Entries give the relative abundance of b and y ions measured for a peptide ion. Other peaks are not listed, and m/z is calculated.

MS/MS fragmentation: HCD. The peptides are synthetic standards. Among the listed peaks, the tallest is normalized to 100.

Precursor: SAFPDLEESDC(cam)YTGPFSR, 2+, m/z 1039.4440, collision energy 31
BEGIN PEAKS
159.076 20 (b2)
175.119 24 (y1)
262.151 19 (y2)
306.145 24 (b3)
409.219 13 (y3)
506.272 37 (y4)
563.294 85 (y5)
631.309 6 (b6)
664.341 64 (y6)
760.351 4 (b7)
827.405 31 (y7)
886.875 86 (y15^2+)
960.409 29 (y16^2+)
987.435 90 (y8)
1102.462 47 (y9)
1189.494 100 (y10)
1318.537 85 (y11)
1447.579 57 (y12)
1560.663 23 (y13)
1675.690 12 (y14)
1772.743 23 (y15)
END PEAKS

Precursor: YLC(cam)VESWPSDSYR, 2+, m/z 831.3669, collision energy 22
BEGIN PEAKS
175.119 3 (y1)
277.155 8 (b2)
425.214 3 (y3)
437.185 30 (b3)
536.254 10 (b4)
627.273 4 (y5)
665.296 13 (b5)
693.293 37 (y11^2+)
724.326 100 (y6)
749.835 3 (y12^2+)
752.328 9 (b6)
910.405 30 (y7)
938.408 15 (b7)
997.437 36 (y8)
1126.480 43 (y9)
1225.548 24 (y10)
1385.579 17 (y11)
END PEAKS

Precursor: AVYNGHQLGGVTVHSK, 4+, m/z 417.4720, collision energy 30
BEGIN PEAKS
147.113 25 (y1)
171.113 43 (b2)
234.145 27 (y2)
286.164 18 (y5^2+)
334.176 3 (b3)
335.698 7 (y6^2+)
371.204 75 (y3)
392.719 3 (y8^2+)
470.272 29 (y4)
571.320 100 (y5)
581.820 16 (y11^2+)
610.331 19 (y12^2+)
667.352 36 (y13^2+)
670.388 11 (y6)
727.410 23 (y7)
770.358 4 (b7)
784.431 64 (y8)
897.515 27 (y9)
1025.574 16 (y10)
END PEAKS

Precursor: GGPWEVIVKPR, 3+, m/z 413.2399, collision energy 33
BEGIN PEAKS
115.050 12 (b2)
175.119 16 (y1)
212.103 3 (b3)
250.171 8 (y4^2+)
272.172 63 (y2)
306.713 10 (y5^2+)
356.247 17 (y6^2+)
400.267 62 (y3)
420.769 15 (y7^2+)
499.335 100 (y4)
513.808 36 (y8^2+)
562.335 5 (y9^2+)
612.419 62 (y5)
711.488 55 (y6)
840.530 38 (y7)
1026.609 7 (y8)
END PEAKS

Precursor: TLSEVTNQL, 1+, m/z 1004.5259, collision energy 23
BEGIN PEAKS
260.160 15 (y2)
374.203 18 (y3)
431.214 19 (b4)
475.251 64 (y4)
530.282 35 (b5)
574.320 27 (y5)
631.330 31 (b6)
703.362 6 (y6)
745.373 34 (b7)
790.394 24 (y7)
873.431 100 (b8)
END PEAKS

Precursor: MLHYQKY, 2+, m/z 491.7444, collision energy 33
BEGIN PEAKS
182.081 100 (y1)
245.132 7 (b2)
273.131 14 (b4^2+)
310.176 31 (y2)
369.682 68 (y5^2+)
382.191 58 (b3)
426.224 16 (y6^2+)
438.235 10 (y3)
545.254 13 (b4)
601.298 24 (y4)
673.313 15 (b5)
738.357 36 (y5)
851.441 8 (y6)
END PEAKS